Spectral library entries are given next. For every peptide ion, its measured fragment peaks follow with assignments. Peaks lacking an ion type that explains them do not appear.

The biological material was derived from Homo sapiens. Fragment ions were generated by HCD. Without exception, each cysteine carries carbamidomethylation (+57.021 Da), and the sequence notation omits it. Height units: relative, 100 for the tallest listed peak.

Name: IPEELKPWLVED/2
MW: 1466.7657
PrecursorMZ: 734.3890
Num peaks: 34
134.05 9 y(1)
183.15 23 a(2)
199.11 15 internal-PE-28
201.12 16 internal-VE-28
211.14 25 b(2)
227.10 36 internal-PE
229.12 39 internal-VE
245.08 100 y(2)-18
263.09 33 y(2)
284.14 28 internal-PW
340.19 11 b(3)
356.15 37 internal-PEE
362.16 17 y(3)
397.22 27 internal-PWL
469.23 54 b(4)
496.29 21 internal-PWLV
497.27 22 b(8)(2+)
525.32 12 internal-LKPW
553.81 25 b(9)(2+)
582.31 20 b(5)
597.33 30 internal-PEELK
603.35 21 b(10)(2+)
667.87 10 b(11)(2+)
668.84 14 y(11)-18(2+)
677.85 62 y(11)(2+)
710.41 16 b(6)
758.37 33 y(6)
886.47 22 y(7)
993.54 36 b(8)
1106.63 25 b(9)
1128.59 25 y(9)
1205.69 23 b(10)
1257.64 32 y(10)
1354.69 14 y(11)
Estimated probability: 99%

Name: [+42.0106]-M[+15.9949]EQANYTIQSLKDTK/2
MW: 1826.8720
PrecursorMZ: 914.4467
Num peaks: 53
129.10 14 y(1)-18
147.11 10 y(1)
162.06 6 a(1)
190.05 100 b(1)
230.15 8 y(2)-18
240.10 25 internal-EQ-18
248.16 64 y(2)
255.10 12 b(2)-64
258.11 40 internal-EQ
311.14 9 internal-EQA-18
319.10 15 b(2)
329.15 9 internal-EQA
363.19 30 y(3)
383.16 18 b(3)-64
443.19 8 internal-EQAN
447.16 30 b(3)
454.20 14 b(4)-64
473.28 5 y(4)-18
491.28 31 y(4)
500.18 3 b(4)-18
518.19 53 b(4)
568.24 5 b(5)-64
604.37 12 y(5)
632.24 9 b(5)
655.85 3 y(11)(2+)
691.40 43 y(6)
731.30 11 b(6)-64
746.40 5 y(13)-18(2+)
746.88 10 y(13)-17(2+)
755.40 7 y(13)(2+)
755.90 8 y(13)(2+) isotope
795.30 34 b(6)
801.45 8 y(7)-18
802.43 24 y(7)-17
810.92 11 y(14)-18(2+)
819.46 30 y(7)
819.92 23 y(14)(2+)
878.34 8 b(7)-18
882.45 85 p-64(2+)
905.45 12 p-18(2+)
905.94 21 p-17(2+)
932.55 34 y(8)
991.43 11 b(8)-18
1033.59 65 y(9)
1196.66 39 y(10)
1293.67 8 y(11)-17
1310.70 52 y(11)
1364.71 8 y(12)-17
1381.74 44 y(12)
1509.78 4 y(13)
1510.80 5 y(13) isotope
1580.73 18 b(13)
1638.83 12 y(14)
Estimated probability: 99%

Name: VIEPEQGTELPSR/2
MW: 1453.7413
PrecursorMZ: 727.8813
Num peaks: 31
175.12 2 y(1)
185.17 64 a(2)
199.11 10 internal-EP-28
209.09 3 internal-EP-18
213.16 49 b(2)
227.10 15 internal-EP
240.10 5 internal-EQ-18
243.14 4 internal-IE
258.11 1 internal-EQ
342.21 9 b(3)
355.16 11 internal-PEQ
359.20 48 y(3)
435.23 2 y(8)-18(2+)
444.24 2 y(8)(2+)
472.29 19 y(4)
548.28 11 y(10)-18(2+)
548.78 11 y(10)-17(2+)
557.28 93 y(10)(2+)
601.33 12 y(5)
621.80 6 y(11)(2+)
702.38 10 y(6)
759.40 37 y(7)
869.45 4 y(8)-18
870.44 5 y(8)-17
887.46 27 y(8)
983.46 2 b(9)
998.49 2 y(9)-18
1016.50 10 y(9)
1113.56 100 y(10)
1224.59 6 y(11)-18
1242.60 23 y(11)
Estimated probability: 99%

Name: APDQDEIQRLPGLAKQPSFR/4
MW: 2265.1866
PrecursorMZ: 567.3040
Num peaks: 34
101.07 16 imm(Q)
141.10 19 a(2)
155.08 5 internal-PG
169.10 8 b(2)
175.12 14 y(1)
185.09 7 internal-PS
200.14 8 internal-AK
213.09 15 internal-PD
244.09 7 internal-DQ
253.64 9 y(4)(2+)
268.17 6 internal-LPG
308.66 14 y(5)-18(2+)
322.19 5 y(2)
339.20 5 internal-PGLA
341.15 6 internal-PDQ
409.22 11 y(3)
489.25 6 y(4)-17
506.27 100 y(4)
549.55 9 y(19)(4+)
549.80 10 y(19)(4+) isotope
550.82 6 y(10)(2+)
616.32 6 y(5)-18
617.30 12 y(5)-17
634.33 24 y(5)
661.70 5 y(17)(3+)
700.04 8 y(18)(3+)
717.38 5 b(13)(2+)
749.44 5 y(13)(2+)
762.42 9 y(6)
805.97 6 y(14)(2+)
833.46 6 y(7)
870.50 7 y(15)(2+)
928.02 10 y(16)(2+)
1100.62 6 y(10)
Estimated probability: 99%

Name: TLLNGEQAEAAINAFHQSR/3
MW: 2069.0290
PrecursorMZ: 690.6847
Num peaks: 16
110.07 14 imm(H)
120.08 22 imm(F)
175.12 56 y(1)
187.14 100 a(2)
201.09 4 internal-AE
215.14 64 b(2)
228.13 11 internal-LN
262.15 7 y(2)
390.21 7 y(3)
527.27 14 y(4)
674.33 14 y(5)
859.42 28 y(7)
972.50 12 y(8)
1043.54 15 y(9)
1114.57 16 y(10)
1243.61 7 y(11)
Estimated probability: 99%